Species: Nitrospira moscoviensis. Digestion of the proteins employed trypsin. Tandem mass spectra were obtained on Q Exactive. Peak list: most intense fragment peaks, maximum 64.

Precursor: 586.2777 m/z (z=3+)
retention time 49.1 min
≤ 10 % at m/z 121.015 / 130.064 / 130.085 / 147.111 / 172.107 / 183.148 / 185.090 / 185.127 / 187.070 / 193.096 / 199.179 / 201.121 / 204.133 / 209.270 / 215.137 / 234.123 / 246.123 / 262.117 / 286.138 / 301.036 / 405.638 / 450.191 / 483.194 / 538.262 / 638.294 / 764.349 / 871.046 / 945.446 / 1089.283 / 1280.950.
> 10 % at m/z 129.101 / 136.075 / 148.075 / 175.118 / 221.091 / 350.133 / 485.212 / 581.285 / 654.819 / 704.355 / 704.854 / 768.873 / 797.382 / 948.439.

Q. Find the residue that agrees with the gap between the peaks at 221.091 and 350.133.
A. A difference of 129.042 is observed; it matches glutamate (E), residue mass 129.043.

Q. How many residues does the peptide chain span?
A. The peptide is 15 residues long.

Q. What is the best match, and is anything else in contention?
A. YGEVFGRPSPEAYER
Assignment confidence: 0.99

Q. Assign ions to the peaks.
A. imm(Y) (136.075), y11++ (654.819), y14++ (797.382), y1+ (175.118), y12++ M+1 (704.854), b2+ (221.091), y8+ (948.439), y13++ (768.873), y10++ (581.285), y12++ (704.355), b3+ (350.133), a2+ (193.096), int. GE (187.070), int. PS (185.090), int. GEV (286.138), y4+ (538.262), y6+ (764.349), y3-NH3+ (450.191)

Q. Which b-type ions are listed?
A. b2 and b3.